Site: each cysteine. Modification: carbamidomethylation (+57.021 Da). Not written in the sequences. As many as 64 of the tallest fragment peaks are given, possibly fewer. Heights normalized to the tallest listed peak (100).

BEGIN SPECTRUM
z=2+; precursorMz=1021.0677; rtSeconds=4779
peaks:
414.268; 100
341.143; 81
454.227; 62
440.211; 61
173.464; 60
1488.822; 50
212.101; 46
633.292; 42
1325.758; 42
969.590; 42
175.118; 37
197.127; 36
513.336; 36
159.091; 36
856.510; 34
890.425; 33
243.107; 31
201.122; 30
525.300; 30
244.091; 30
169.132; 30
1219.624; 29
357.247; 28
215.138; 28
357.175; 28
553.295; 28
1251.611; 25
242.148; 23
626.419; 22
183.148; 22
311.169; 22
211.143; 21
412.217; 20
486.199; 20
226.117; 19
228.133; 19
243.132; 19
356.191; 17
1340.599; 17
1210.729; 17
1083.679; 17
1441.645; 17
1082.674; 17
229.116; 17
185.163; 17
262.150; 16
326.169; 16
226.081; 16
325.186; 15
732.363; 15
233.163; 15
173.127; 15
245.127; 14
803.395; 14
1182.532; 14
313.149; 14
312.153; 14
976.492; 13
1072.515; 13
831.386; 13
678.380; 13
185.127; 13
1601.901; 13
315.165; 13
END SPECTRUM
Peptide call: VPNELYDQILTELVGPIK
ID confidence: 0.99
Formula: C94H153N21O29
Calculated monoisotopic mass: 2040.1143 Da
Backbone bonds with an ion: 13 of 17
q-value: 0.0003
Neutral mass: 2040.121 Da
Peak labels:
| m/z | ion |
|---|---|
| 414.268 | y4 |
| 341.143 | internal PNE |
| 454.227 | internal PNEL |
| 440.211 | b4 |
| 1488.822 | y13 |
| 1325.758 | y12 |
| 969.590 | y9 |
| 197.127 | b2 |
| 513.336 | y5 |
| 856.510 | y8 |
| 525.300 | a5 |
| 169.132 | a2 |
| 357.247 | y3 |
| 357.175 | internal NEL |
| 553.295 | b5 |
| 626.419 | y6 |
| 311.169 | b3 |
| 412.217 | a4 |
| 1210.729 | y11 |
| 1083.679 | y10 iso1 |
| 1082.674 | y10 |
| 1072.515 | b9 |
| 831.386 | b7 |
| 1601.901 | y14 |

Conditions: Recorded for this sample: organism: mouse gut microbiome with Escherichia coli spike-in; material: feces peptides spiked with E. coli peptides; treatment: 13C-labeled E. coli peptide spike-in; dose: 50 atom% 13C. Proteolysis: trypsin. Precursors were fragmented using HCD; instrument: Orbitrap Fusion.